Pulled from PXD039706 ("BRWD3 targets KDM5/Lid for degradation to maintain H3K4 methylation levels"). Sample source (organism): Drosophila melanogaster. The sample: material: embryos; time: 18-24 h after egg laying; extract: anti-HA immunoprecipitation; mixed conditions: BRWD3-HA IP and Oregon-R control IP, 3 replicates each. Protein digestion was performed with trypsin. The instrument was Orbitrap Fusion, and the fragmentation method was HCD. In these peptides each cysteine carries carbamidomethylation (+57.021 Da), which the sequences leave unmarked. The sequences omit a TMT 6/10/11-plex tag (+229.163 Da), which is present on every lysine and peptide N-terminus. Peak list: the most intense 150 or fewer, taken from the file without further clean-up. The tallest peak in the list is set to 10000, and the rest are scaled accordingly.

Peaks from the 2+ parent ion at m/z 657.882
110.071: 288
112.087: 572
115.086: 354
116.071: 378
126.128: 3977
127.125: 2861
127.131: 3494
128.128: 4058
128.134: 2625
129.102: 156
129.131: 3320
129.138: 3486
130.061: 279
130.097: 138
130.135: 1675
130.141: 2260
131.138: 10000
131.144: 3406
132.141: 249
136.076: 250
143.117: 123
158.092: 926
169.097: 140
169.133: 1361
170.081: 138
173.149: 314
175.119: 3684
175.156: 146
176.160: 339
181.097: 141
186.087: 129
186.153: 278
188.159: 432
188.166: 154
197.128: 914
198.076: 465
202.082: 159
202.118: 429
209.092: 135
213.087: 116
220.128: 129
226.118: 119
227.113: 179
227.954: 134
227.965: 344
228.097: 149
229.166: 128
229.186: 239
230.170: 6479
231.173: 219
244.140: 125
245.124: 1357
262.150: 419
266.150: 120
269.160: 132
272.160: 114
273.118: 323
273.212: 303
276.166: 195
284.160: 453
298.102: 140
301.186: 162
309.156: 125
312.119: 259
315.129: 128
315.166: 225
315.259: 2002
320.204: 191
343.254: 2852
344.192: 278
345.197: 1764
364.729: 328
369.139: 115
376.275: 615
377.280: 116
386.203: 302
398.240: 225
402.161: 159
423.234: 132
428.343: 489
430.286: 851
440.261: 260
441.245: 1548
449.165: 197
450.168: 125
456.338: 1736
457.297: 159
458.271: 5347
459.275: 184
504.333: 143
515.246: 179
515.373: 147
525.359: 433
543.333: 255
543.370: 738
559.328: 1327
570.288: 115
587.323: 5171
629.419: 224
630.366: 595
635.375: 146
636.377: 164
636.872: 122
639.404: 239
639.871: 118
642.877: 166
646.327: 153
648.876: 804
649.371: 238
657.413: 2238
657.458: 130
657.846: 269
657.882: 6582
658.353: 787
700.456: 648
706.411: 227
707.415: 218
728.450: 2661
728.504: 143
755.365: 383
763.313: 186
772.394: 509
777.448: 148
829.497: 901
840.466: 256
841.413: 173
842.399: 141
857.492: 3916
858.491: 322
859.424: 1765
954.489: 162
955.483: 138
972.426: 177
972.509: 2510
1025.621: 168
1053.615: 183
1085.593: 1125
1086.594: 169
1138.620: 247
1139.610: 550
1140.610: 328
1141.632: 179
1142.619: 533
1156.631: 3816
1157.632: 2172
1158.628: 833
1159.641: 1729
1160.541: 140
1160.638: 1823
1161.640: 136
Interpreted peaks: 175.119 (y(1) +R); 262.150 (y(2) +S); 458.271 (y(4) +PV); 772.394 (y(7) +NAE); 859.424 (y(8) +S); 972.509 (y(9) +L); 343.254 (b(1) +L); 456.338 (b(2) +L); 543.370 (b(3) +S); 728.450 (b(5) +NA); 857.492 (b(6) +E); 1053.615 (b(8) +PV); 158.092 (y(1)-NH3); 244.140 (y(2)-H2O); 245.124 (y(2)-NH3); 344.192 (y(3)-NH3); 440.261 (y(4)-H2O); 441.245 (y(4)-NH3); 570.288 (y(5)-NH3); 755.365 (y(7)-NH3); 841.413 (y(8)-H2O); 842.399 (y(8)-NH3); 525.359 (b(3)-H2O); 639.404 (b(4)-H2O); 840.466 (b(6)-NH3); 315.259 (a(1)); 428.343 (a(2)); 515.373 (a(3)); 700.456 (a(5)); 829.497 (a(6)); 1025.621 (a(8)); 648.876 (precursor-H2O^2); 657.882 (precursor^2); 169.133 (PV-CO internal); 186.087 (NA internal); 197.128 (PV internal); 202.082 (SN internal); 266.150 (PVS-H2O internal); 273.118 (SNA internal); 284.160 (PVS internal); 315.129 (NAE internal); 315.166 (LSN internal); 386.203 (LSNA internal); 402.161 (SNAE internal); 112.087 (imm R-NH3); 230.170 (cleaved tag); 126.128 (reporter); 127.125 (reporter); 127.131 (reporter); 128.128 (reporter); 128.134 (reporter); 129.131 (reporter); 129.138 (reporter); 130.135 (reporter); 130.141 (reporter); 131.138 (reporter); 131.144 (reporter); 132.141 (reporter 13C); 231.173 (cleaved tag 13C); 459.275 (y(4) 13C); 649.371 (precursor-H2O^2 13C); 858.491 (b(6) 13C)
Best candidate: LLSNAEPVSR, 0.99
PTMs: only the fixed ones
Molecular formula: C54[13C]4H100N15[15N]O18
Share of listed intensity explained: 71%
Bond coverage: 7 of 9
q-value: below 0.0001
Measured neutral mass: 1313.749 Da
Residues whose order the peaks leave open: N4-A5, P7-V8